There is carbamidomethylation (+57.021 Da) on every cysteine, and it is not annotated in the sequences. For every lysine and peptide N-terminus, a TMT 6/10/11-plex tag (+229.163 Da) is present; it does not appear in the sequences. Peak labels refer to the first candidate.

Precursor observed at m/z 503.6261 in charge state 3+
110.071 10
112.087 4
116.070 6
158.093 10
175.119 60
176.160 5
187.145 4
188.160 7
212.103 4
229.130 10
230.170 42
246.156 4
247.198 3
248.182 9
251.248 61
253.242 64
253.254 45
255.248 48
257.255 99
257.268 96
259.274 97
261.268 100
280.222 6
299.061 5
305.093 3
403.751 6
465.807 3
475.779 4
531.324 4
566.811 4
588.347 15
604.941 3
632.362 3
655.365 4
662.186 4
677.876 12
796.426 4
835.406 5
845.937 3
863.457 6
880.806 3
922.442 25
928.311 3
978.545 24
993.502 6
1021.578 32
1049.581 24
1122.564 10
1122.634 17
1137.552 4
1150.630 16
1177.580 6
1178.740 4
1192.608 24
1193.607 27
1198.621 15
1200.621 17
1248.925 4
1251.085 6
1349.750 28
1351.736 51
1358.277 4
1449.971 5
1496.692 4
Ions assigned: y1+ (175.12), y2+ (246.16), y5+ (531.32), y6+ (588.35), y8+ (835.41), y9+ (922.44), b5+ (978.55), b6+ (1049.58), b7+ (1150.63), b8++ (632.36), y1-NH3+ (158.09), y2-NH3+ (229.13), b7-H2O++ (566.81), a7+ (1122.63), Imm-R-NH3 (112.09), tag ion (230.17)
Candidate peptides:
1. KSCSGATIAR (confident)
Mods: only the fixed ones
Theoretical neutral mass: 1507.8546 Da
Explained intensity: 22%
Bond coverage: 8 of 9
From protein: Vitellogenin domain-containing protein (MGAL_10B068583, A0A8B6DJL7)
Residues: 801-810
Protein's organism: Mytilus galloprovincialis

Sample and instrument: The sample originates from Mytilus galloprovincialis. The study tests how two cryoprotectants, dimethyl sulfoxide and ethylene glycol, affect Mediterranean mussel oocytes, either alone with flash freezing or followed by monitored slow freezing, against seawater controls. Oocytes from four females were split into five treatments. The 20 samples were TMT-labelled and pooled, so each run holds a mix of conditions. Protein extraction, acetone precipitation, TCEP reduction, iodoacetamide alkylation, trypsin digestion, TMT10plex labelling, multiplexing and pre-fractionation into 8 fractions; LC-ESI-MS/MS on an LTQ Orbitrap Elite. Conditions of this sample: material: oocytes; multiplexed conditions: seawater control, DMSO 1.5 M, ethylene glycol 1.5 M, each cryoprotectant with flash freezing or monitored slow freezing; fraction: 6. The proteins had been digested by trypsin. The spectra were recorded on LTQ Orbitrap Elite.